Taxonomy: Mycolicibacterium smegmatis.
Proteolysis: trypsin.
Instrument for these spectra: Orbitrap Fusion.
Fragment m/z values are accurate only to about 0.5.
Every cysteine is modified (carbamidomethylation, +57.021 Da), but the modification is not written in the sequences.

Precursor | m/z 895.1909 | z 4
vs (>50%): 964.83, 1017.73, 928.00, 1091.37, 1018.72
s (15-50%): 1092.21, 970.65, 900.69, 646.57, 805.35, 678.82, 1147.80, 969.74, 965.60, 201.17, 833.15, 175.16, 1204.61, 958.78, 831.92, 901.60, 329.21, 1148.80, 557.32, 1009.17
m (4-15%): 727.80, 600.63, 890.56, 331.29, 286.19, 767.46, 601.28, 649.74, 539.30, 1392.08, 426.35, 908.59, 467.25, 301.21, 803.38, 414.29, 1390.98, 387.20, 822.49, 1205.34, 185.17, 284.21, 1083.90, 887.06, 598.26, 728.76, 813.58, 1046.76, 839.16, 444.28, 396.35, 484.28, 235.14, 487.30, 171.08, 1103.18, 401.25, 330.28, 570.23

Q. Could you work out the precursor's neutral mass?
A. Neutral mass = 4 × (m/z − 1.00728) = 3576.734 Da.

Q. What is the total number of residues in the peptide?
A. 34 amino acid residues.

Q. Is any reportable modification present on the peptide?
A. No modifications to list.

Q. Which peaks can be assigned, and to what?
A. 175.16 y1; 331.29 y2; 467.25 y8^2; 767.46 y14^2; 831.92 y15^2; 900.69 y16^2; 646.57 y17^3; 1017.73 y18^2; 678.82 y18^3; 1091.37 y19^2; 1147.80 y20^2; 803.38 y21^3; 908.59 y25^3; 1390.98 y26^2; 1103.18 y31^3; 171.08 b2; 329.21 b4; 557.32 b6; 958.78 b19^2; 601.28 y5-17; 539.30 b6-18; 414.29 a5

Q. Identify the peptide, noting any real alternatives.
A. {"IGTGLDIQGGGSDLIFPHHEYSAAHAESVTGERR": "secure"}

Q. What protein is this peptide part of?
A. L-cysteine:1D-myo-inositol 2-amino-2-deoxy-alpha-D-glucopyranoside ligase (mshC, A0QZY0), residues 239 to 272.